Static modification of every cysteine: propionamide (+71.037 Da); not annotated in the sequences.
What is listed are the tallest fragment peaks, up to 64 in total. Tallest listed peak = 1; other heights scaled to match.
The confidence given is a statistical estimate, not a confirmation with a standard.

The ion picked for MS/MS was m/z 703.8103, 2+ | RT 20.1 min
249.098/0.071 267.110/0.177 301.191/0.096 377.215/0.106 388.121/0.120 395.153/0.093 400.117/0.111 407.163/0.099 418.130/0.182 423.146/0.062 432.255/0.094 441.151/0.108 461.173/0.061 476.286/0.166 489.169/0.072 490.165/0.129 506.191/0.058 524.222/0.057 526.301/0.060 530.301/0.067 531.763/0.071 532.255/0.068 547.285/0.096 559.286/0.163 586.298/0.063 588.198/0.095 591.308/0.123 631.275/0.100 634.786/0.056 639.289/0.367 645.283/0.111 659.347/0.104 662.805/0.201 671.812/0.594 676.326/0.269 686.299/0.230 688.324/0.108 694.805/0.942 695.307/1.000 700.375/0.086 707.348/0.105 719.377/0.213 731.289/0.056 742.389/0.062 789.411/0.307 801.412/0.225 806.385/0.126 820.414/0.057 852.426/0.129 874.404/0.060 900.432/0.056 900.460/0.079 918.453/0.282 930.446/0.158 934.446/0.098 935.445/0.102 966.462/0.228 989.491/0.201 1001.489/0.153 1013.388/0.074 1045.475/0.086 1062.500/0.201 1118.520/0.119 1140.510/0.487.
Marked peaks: none made
Suggested sequence: no reliable match
Observed mass: 1405.606 Da

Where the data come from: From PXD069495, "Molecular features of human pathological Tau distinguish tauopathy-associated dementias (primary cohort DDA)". Species sampled: Homo sapiens. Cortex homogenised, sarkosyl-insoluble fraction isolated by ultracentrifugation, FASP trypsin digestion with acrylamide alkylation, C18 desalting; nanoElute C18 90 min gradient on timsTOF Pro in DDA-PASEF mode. Recorded for this sample: material: cerebral cortex; clinical group: chronic traumatic encephalopathy; extract: sarkosyl-insoluble fraction. Proteins were proteolysed with trypsin. What were the spectra measured on? timsTOF Pro.